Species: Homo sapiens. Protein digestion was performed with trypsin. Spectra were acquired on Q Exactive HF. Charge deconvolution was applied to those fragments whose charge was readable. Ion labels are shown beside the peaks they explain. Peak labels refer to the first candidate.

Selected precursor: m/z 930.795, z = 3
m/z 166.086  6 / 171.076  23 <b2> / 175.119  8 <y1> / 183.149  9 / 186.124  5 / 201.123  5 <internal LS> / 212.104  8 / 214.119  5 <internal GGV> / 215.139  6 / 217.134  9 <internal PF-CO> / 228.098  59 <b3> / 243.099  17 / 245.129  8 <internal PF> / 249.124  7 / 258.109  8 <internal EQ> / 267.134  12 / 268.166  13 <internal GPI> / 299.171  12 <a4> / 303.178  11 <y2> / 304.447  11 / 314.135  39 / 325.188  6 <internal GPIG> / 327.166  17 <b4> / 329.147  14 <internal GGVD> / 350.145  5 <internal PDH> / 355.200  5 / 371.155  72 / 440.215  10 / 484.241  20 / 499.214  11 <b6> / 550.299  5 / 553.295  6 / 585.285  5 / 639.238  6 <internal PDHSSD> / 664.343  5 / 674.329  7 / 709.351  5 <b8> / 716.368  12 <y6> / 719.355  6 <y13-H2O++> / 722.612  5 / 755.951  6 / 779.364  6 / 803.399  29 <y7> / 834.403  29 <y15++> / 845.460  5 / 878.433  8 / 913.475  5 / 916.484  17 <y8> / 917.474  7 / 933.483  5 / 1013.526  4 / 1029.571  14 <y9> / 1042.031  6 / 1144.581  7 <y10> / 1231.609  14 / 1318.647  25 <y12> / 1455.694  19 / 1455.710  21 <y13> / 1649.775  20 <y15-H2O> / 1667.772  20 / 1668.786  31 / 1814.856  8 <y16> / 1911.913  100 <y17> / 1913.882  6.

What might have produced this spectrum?
* [+42.0106]-AGGVDGPIGIPFPDHSSDILSGLNEQR (prob. 99%)

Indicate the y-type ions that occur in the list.
y1, y2, y6, y7, y8, y9, y10, y12, y13, y15, y16 and y17.